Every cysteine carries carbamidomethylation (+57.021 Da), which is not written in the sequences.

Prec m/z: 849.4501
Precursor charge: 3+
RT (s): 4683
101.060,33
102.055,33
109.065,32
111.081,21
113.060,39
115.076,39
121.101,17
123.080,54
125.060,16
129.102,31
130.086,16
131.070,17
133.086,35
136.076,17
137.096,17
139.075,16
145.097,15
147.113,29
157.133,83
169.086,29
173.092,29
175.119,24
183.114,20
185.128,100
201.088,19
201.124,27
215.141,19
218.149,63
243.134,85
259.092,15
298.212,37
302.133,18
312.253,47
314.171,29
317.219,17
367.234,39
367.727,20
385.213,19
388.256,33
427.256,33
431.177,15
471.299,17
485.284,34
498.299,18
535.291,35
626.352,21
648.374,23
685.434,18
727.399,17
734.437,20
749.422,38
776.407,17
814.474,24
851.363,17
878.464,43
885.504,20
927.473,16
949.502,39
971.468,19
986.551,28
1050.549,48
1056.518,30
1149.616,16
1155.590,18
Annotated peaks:
| m/z | ion |
|---|---|
| 102.055 | E immonium |
| 129.102 | y1-H2O |
| 130.086 | y1-NH3 |
| 145.097 | int(TA-CO) |
| 147.113 | y1 |
| 157.133 | a2 |
| 173.092 | int(TA) |
| 185.128 | b2 |
| 201.088 | int(EA) |
| 201.124 | y2-NH3 |
| 215.141 | int(TI) |
| 218.149 | y2 |
| 243.134 | int(IE) |
| 259.092 | int(EE) |
| 298.212 | b3 |
| 302.133 | int(TAE) |
| 314.171 | int(IEA) |
| 317.219 | y3 |
| 388.256 | y4 |
| 427.256 | b4 |
| 431.177 | int(TAEE) |
| 535.291 | y5 |
| 626.352 | b6 |
| 648.374 | y6 |
| 727.399 | b7 |
| 749.422 | y7 |
| 878.464 | y8 |
| 885.504 | y9-CH4SO |
| 927.473 | b9 |
| 949.502 | y9 |
| 986.551 | y10-CH4SO |
| 1050.549 | y10 |
| 1056.518 | b10 |
| 1149.616 | y11 |
| 1155.590 | b11 |
Possible peptides:
1) AIIEAQTAEEVLEVTAETIM(+15.99)AVAK	almost certain, 99%
Elemental formula: C110H188N26O40S | Calculated mass: 2545.3197 Da | Error: +3.4 ppm | Explained intensity: 61%

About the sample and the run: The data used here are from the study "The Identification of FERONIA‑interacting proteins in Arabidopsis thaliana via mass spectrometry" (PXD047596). The material is from Arabidopsis thaliana. The protease used was trypsin. Instrument: Q Exactive HF-X, HCD.